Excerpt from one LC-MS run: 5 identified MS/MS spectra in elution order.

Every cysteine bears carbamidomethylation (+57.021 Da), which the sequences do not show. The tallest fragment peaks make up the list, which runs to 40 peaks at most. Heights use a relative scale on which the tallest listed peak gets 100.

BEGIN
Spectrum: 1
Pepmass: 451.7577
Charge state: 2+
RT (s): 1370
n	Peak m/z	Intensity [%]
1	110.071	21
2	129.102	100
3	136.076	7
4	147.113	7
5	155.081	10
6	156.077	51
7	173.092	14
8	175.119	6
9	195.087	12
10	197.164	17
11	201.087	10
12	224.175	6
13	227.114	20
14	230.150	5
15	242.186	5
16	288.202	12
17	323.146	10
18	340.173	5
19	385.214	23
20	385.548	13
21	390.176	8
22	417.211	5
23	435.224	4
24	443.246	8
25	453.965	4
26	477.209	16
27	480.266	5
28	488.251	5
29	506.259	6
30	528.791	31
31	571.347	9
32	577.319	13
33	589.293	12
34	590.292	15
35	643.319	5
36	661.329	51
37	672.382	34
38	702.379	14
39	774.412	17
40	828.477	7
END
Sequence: KIALSYAH
Posterior probability: 0.99
Peak assignments:
ion	m/z
immonium H	110.071
immonium Y	136.076
y1	156.077
b2-H2O	224.175
y2	227.114
b2	242.186
y3	390.176
int ALSY	435.224
prec-NH3(2+)	443.246
y4	477.209
y5	590.292
y6-H2O	643.319
y6	661.329
y7	774.412

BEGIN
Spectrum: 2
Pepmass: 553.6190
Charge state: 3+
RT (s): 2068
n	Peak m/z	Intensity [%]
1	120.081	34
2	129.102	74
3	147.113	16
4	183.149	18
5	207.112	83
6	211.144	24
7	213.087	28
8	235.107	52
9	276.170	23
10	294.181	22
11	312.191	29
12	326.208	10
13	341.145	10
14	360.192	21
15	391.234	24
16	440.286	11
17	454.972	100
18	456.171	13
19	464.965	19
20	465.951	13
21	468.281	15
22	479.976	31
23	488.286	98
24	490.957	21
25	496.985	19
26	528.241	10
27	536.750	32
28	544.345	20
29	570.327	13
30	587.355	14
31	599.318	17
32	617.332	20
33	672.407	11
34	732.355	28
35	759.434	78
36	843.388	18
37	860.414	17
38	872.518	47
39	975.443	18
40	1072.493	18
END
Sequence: FKPLTPDQDEPPFK
Posterior probability: 0.99
Peak assignments:
ion	m/z
immonium F	120.081
y1-H2O	129.102
y1	147.113
b2	276.170
y2	294.181
int PLT	312.191
int PDQ	341.145
y3	391.234
int KPLT	440.286
int PDQD	456.171
y4	488.286
y9-NH3(2+)	528.241
y9(2+)	536.750
b5-NH3	570.327
b5	587.355
y5-H2O	599.318
y5	617.332
y6	732.355
y7-NH3	843.388
y7	860.414
y8	975.443
y9	1072.493

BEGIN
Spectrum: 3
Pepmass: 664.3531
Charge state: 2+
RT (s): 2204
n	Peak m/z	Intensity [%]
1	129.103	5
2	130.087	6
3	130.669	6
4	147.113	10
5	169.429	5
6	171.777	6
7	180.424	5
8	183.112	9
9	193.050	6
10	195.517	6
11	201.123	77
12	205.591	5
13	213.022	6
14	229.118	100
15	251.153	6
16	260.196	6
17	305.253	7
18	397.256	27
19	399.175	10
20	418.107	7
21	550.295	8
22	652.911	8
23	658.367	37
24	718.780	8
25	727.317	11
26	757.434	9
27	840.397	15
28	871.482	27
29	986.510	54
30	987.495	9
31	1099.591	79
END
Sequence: VELDNVNFHIK
Posterior probability: 0.99
Peak assignments:
ion	m/z
y1-H2O	129.103
y1-NH3	130.087
y1	147.113
a2	201.123
b2	229.118
y2	260.196
y3	397.256
int NFH	399.175
y9(2+)	550.295
y5	658.367
y6	757.434
y7	871.482
y8	986.510
y9	1099.591

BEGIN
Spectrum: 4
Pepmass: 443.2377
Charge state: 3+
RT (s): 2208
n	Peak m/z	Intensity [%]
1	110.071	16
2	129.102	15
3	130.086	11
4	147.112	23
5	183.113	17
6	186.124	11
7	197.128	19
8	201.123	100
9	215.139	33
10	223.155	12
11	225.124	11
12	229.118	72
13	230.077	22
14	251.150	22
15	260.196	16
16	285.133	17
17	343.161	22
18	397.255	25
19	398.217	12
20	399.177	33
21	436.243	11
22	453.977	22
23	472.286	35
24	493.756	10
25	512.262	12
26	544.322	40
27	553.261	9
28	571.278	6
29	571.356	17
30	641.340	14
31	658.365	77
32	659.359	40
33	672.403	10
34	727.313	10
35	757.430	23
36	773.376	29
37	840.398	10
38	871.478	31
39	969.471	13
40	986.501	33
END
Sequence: VELDNVNFHIK
Posterior probability: 0.99
Peak assignments:
ion	m/z
immonium H	110.071
y1-H2O	129.102
y1-NH3	130.086
y1	147.112
a2	201.123
int HI-CO	223.155
b2	229.118
int DN	230.077
int HI	251.150
y2	260.196
int FH	285.133
int LDN	343.161
y3	397.255
int FHI	398.217
int NFH	399.177
y7(2+)	436.243
y8(2+)	493.756
int NFHI	512.262
y4	544.322
b5-H2O	553.261
y5-NH3	641.340
y5	658.365
y6	757.430
y7	871.478
y8-NH3	969.471
y8	986.501

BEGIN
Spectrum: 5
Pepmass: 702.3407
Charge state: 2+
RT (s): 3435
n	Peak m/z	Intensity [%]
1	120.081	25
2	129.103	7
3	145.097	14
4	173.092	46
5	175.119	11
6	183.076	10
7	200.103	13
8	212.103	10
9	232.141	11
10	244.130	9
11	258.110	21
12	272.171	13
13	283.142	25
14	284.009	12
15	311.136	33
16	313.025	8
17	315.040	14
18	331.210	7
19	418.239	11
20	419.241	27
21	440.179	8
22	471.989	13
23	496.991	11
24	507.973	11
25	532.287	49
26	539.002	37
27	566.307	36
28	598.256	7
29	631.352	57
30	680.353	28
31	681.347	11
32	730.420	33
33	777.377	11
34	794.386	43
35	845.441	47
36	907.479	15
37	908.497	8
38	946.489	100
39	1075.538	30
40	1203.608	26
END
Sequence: EAGAETDVVNSVGR
Posterior probability: 0.99
Peak assignments:
ion	m/z
a2	173.092
y1	175.119
b2-H2O	183.076
int AGA	200.103
y2	232.141
int SVG	244.130
b3	258.110
b4-H2O	311.136
y3	331.210
y4	418.239
b5-H2O	440.179
y5	532.287
y6	631.352
y7	730.420
y8	845.441
y9	946.489
y10	1075.538
y12	1203.608

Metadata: Taxonomy: Homo sapiens. MS/MS fragmentation: HCD.